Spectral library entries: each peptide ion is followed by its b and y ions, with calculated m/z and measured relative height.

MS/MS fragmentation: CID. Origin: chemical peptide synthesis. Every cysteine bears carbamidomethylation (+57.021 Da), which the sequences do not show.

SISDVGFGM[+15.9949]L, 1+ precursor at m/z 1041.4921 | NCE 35
336.159	80	y_3
403.182	10	b_4
483.227	200	y_4
502.251	30	b_5
540.249	999	y_5
559.272	40	b_6
639.317	410	y_6
706.341	380	b_7
754.344	260	y_7
763.362	180	b_8
841.376	669	y_8
910.398	659	b_9

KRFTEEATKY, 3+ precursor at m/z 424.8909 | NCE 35
182.081	416	y_1
206.116	28	y_3^2+
241.634	55	y_4^2+
267.163	194	b_4^2+
306.155	28	y_5^2+
310.176	333	y_2
331.685	194	b_5^2+
370.677	166	y_6^2+
396.206	305	b_6^2+
411.224	389	y_3
431.725	28	b_7^2+
482.261	583	y_4
533.319	83	b_4
546.296	999	b_9^2+
572.785	555	y_9^2+
611.304	305	y_5
662.362	55	b_5
740.346	55	y_6
963.489	55	b_8

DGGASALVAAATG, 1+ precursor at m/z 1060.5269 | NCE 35
572.267	20	b_7
671.336	110	b_8
742.373	100	b_9
813.410	300	b_10
831.457	20	y_10
884.447	669	b_11
985.495	999	b_12

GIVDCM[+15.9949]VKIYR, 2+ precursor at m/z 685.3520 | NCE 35
270.181	30	b_3
338.182	290	y_2
339.719	60	y_5^2+
385.208	40	b_4
413.236	10	y_6^2+
451.266	400	y_3
493.252	719	y_7^2+
545.239	40	b_5
550.765	490	y_8^2+
579.361	320	y_4
598.296	20	b_10^2+
600.299	999	y_9^2+
656.841	110	y_10^2+
678.430	140	y_5
692.274	30	b_6
791.343	110	b_7
825.465	90	y_6
919.438	60	b_8
985.496	190	y_7
1032.522	200	b_9
1100.523	320	y_8
1195.585	110	b_10
1199.591	100	y_9

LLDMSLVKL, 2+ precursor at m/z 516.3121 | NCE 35
227.175	190	b_2
260.197	180	y_2
280.194	10	y_5^2+
342.202	100	b_3
359.265	70	y_3
403.228	150	y_7^2+
450.765	999	b_8^2+
459.770	769	y_8^2+
472.349	260	y_4
473.243	130	b_4
559.381	100	y_5
560.275	50	b_5
673.359	70	b_6
690.422	100	y_6
772.427	579	b_7
805.449	639	y_7
900.522	380	b_8
918.533	90	y_8

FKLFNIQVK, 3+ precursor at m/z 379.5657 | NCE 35
147.113	20	y_1
244.166	80	y_4^2+
246.181	120	y_2
268.665	20	b_4^2+
276.171	30	b_2
301.187	140	y_5^2+
325.687	100	b_5^2+
374.240	999	y_3
374.721	40	y_6^2+
431.263	40	y_7^2+
446.258	30	b_7^2+
487.324	360	y_4
495.311	120	y_8^2+
495.792	50	b_8^2+
536.323	50	b_4
601.367	80	y_5
650.366	100	b_5
763.450	20	b_6

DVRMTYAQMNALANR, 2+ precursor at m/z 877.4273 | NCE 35
641.289	10	b_11^2+
770.380	30	y_13^2+
789.404	20	y_7
819.914	999	y_14^2+
837.392	20	b_7
917.462	20	y_8
988.499	30	y_9
1151.563	20	y_10
1252.610	20	y_11
1383.651	30	y_12

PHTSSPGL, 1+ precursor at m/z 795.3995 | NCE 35
235.119	240	b_2
286.176	150	y_3
336.167	210	b_3
373.208	60	y_4
423.199	100	b_4
510.231	999	b_5
561.288	170	y_6
607.283	40	b_6
664.305	110	b_7
698.347	140	y_7

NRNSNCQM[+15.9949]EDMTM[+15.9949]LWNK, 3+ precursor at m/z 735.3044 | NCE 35
261.156	259	y_2
271.151	24	b_2
293.638	35	b_5^2+
354.181	24	y_5^2+
373.654	24	b_6^2+
385.194	24	b_3
404.705	35	y_6^2+
437.683	106	b_7^2+
447.235	482	y_3
470.225	59	y_7^2+
472.226	94	b_4
511.201	176	b_8^2+
527.738	71	y_8^2+
560.319	376	y_4
575.722	200	b_9^2+
586.269	200	b_5
592.260	47	y_9^2+
633.235	517	b_10^2+
665.777	129	y_10^2+
698.756	470	b_11^2+
707.354	529	y_5
746.300	141	b_6
749.279	141	b_12^2+
808.402	470	y_6
809.822	282	y_12^2+
822.797	388	b_13^2+
866.844	24	y_13^2+
874.358	165	b_7
879.339	588	b_14^2+
910.360	47	y_14^2+
939.443	223	y_7
967.381	129	y_15^2+
972.379	999	b_15^2+
1021.394	176	b_8
1029.400	694	b_16^2+
1045.432	35	y_16^2+
1054.470	341	y_8
1150.436	24	b_9
1183.512	188	y_9
1265.463	12	b_10
1330.548	35	y_10

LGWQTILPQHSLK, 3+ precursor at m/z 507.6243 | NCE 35
171.113	50	b_2
347.229	10	y_3
355.203	310	y_6^2+
357.192	60	b_3
411.745	190	y_7^2+
468.287	90	y_8^2+
484.288	30	y_4
485.251	70	b_4
582.840	200	y_10^2+
586.298	50	b_5
612.346	20	y_5
675.880	709	y_11^2+
687.880	20	b_12^2+
699.382	220	b_6
704.391	999	y_12^2+
709.399	539	y_6
812.466	50	b_7
822.483	120	y_7
935.567	10	y_8
1036.615	20	y_9